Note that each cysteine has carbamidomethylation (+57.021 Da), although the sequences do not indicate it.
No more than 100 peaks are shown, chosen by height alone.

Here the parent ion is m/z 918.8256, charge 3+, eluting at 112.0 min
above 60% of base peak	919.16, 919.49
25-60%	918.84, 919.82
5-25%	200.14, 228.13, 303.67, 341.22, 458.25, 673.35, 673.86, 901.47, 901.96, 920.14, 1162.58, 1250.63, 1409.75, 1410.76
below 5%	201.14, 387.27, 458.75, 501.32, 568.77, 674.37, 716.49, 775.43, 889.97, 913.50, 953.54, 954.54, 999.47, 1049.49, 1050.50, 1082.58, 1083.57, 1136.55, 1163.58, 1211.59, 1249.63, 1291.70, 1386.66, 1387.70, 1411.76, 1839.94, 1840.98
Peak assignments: 387.27 y3 +VLR, 501.32 y4 +N, 458.25 y7²⁺ +REE, 673.35 y11²⁺, 901.47 y15²⁺, 953.54 b8, 1082.58 b9 +E, 1409.75 b12 +VLD, 1839.94 b16, 458.75 y7²⁺ M+1, 673.86 y11²⁺ M+1, 674.37 y11²⁺ M+2, 954.54 b8 M+1, 1410.76 b12 M+1, 1411.76 b12 M+2
Best match: VVLREQLDEVLDTLTDREENVLR (90%)
Theoretical neutral mass: 2753.4559 Da; Explained intensity: 18%; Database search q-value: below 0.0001; Protein match: RNA polymerase sigma factor SigA (sigA, O33662); Observed mass: 2753.455 Da; Order taken from the database: V1-D8, V10-D12, T13-D16, R17-E19, V21-R23

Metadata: Taxonomy: Streptococcus mutans serotype C. The protease here was trypsin. Mass spectrometer: Q Exactive HF.